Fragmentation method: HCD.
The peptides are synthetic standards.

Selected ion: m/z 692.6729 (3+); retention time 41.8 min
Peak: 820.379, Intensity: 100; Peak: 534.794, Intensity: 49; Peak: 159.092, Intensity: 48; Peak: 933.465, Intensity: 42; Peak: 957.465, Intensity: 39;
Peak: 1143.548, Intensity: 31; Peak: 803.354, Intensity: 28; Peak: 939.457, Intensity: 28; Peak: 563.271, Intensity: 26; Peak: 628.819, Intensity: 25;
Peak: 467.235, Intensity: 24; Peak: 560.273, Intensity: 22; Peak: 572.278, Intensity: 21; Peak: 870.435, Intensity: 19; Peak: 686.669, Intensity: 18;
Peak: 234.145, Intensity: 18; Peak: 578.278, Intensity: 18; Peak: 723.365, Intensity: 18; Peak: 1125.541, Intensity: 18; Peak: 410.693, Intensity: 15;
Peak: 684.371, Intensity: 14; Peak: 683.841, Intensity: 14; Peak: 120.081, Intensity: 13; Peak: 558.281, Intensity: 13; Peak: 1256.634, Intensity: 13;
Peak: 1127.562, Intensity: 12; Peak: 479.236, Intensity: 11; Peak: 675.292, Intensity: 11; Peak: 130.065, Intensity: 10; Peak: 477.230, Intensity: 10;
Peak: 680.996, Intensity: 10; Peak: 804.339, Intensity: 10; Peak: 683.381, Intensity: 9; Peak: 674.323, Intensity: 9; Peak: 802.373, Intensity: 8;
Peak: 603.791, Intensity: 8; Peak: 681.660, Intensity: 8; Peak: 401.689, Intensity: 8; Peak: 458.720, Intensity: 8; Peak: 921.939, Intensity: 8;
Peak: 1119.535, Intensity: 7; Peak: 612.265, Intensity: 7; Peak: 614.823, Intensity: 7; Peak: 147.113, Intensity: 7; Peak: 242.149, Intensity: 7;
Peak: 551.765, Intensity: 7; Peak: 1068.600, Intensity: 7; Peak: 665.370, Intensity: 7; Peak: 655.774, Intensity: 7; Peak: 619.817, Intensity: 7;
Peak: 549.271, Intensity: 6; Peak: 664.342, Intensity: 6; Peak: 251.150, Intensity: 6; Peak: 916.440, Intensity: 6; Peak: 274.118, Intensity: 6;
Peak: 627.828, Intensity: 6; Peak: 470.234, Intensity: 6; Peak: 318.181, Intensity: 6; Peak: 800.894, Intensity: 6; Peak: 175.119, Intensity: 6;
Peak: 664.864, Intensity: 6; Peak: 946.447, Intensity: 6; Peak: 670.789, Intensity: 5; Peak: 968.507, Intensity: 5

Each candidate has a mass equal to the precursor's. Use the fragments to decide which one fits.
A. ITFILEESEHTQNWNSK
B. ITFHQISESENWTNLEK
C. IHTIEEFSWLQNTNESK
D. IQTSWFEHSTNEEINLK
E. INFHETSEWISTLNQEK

C
Match counts for b and y ions: 3 for A, 1 for B, 21 for C, 2 for D and 1 for E.

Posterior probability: 0.99
Explained peaks: 820.38: y7 | 159.09: W immonium | 933.47: y8 | 957.47: b8 | 1143.55: b9 | 803.35: y7-NH3 | 939.46: b8-H2O | 563.27: b9-H2O^2+ | 628.82: b10^2+ | 467.24: y8^2+ | 560.27: y9^2+ | 572.28: b9^2+ | 870.44: b7 | 686.67: prec-H2O^3+ | 234.15: y2 | 578.28: y5 | 723.37: b6 | 1125.54: b9-H2O | 410.69: y7^2+ | 683.84: b11-H2O^2+ | 120.08: F immonium | 1256.63: b10 | 479.24: b8^2+ | 675.29: y6-NH3 | 477.23: y4 | 802.37: y7-H2O | 603.79: y10^2+ | 401.69: y7-H2O^2+ | 458.72: y8-NH3^2+ | 921.94: b15^2+ | 1119.54: y9 | 147.11: y1 | 242.15: internal LQ | 551.77: y9-NH3^2+ | 619.82: b10-H2O^2+ | 251.15: b2 | 916.44: y8-NH3 | 274.12: internal SW | 470.23: b8-H2O^2+